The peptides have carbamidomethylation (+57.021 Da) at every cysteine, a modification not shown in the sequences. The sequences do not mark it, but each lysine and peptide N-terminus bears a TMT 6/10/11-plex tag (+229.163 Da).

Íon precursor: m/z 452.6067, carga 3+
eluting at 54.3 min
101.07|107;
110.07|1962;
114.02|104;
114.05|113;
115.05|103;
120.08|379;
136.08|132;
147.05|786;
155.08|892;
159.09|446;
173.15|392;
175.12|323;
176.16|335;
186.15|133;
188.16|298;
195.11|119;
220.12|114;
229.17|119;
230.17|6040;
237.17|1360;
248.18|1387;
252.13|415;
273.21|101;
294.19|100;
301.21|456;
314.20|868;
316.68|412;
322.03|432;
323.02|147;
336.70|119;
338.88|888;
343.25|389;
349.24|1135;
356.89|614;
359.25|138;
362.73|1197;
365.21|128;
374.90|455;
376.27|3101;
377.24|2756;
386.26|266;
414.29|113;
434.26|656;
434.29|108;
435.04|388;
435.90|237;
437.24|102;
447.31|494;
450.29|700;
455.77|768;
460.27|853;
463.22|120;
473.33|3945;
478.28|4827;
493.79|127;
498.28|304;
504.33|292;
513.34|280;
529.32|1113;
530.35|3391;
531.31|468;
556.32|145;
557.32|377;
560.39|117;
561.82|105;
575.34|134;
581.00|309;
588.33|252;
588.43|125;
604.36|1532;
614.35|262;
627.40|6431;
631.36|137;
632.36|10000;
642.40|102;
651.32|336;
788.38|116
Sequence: FTPGPPGPK (confidence 0.99)
Modifications: only the fixed ones; Formula: C59[13C]8H104N12[15N]2O15; Mass error: -2.4 ppm; Matched intensity: 73%; Backbone bonds with an ion: 8 of 8; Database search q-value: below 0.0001; Neutral mass: 1354.798 Da; Order not shown by the fragments: none
Ion assignments:
632.36  b4
627.40  y4
230.17  tag ion
478.28  b2
473.33  y2
530.35  y3
376.27  y1
377.24  b1
604.36  a4
237.17  y2^2
362.73  y5^2
349.24  a1
155.08  internal PG
314.20  y4^2
460.27  b2-H2O
450.29  a2
252.13  internal PGP
120.08  F immonium
557.32  b3-H2O
614.35  b4-H2O
359.25  y1-NH3
575.34  b3
195.11  internal PP

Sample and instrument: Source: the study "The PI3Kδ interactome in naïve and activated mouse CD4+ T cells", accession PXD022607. The origin of the sample is Mus musculus. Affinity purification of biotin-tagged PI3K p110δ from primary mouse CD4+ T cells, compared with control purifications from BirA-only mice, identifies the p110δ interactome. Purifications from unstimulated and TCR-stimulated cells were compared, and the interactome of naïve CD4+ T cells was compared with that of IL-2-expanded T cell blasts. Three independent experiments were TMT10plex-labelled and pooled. Streptavidin pull-down of p110δ-AviTag or control from lysates; in-gel trypsin digestion; TMT10plex labelling; high-pH reversed-phase fractionation; nLC-MS/MS on Q Exactive Plus with HCD. Recorded for this sample: material: CD4+ T cell blasts; extract: streptavidin affinity purification; mixed: p110δ-AviTag vs control pull-down, unstimulated vs TCR-stimulated. Digestion was done with trypsin. These are HCD spectra acquired on Q Exactive Plus.